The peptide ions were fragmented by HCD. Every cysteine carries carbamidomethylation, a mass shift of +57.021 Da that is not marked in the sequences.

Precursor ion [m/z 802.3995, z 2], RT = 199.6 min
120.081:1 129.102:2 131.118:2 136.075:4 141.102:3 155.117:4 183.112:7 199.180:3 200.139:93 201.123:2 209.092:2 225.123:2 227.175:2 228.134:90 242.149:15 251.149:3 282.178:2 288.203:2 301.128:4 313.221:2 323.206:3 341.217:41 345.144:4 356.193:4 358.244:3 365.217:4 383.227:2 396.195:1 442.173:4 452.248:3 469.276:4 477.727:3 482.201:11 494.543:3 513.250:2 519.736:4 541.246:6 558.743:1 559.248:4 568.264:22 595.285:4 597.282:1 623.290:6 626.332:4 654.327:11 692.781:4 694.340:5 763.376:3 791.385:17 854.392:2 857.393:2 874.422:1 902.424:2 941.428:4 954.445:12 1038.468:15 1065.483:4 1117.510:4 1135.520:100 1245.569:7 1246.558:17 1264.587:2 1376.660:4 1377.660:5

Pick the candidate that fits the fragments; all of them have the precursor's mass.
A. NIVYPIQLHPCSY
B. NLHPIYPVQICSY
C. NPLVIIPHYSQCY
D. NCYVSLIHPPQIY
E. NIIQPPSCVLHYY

NIIQPPSCVLHYY, listed as E.

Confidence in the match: high, 99%
Peak annotations:
y9: 1135.520
a2: 200.139
b2: 228.134
b3: 341.217
y9^2: 568.264
y10-17: 1246.558
int. IQ: 242.149
y8: 1038.468
y3: 482.201
int. PPSCVL: 654.327
y10-18: 1245.569
y10-18^2: 623.290
y11 M+1: 1377.660
b4: 469.276
int. HY: 301.128
y8^2: 519.736
y11: 1376.660
immonium Y: 136.075
y9-18: 1117.510
y4: 595.285
y2: 345.144
int. PPSC: 442.173
int. II-28: 199.180
b3-18: 323.206
int. LH: 251.149
b4-17: 452.248
a3: 313.221
int. II: 227.175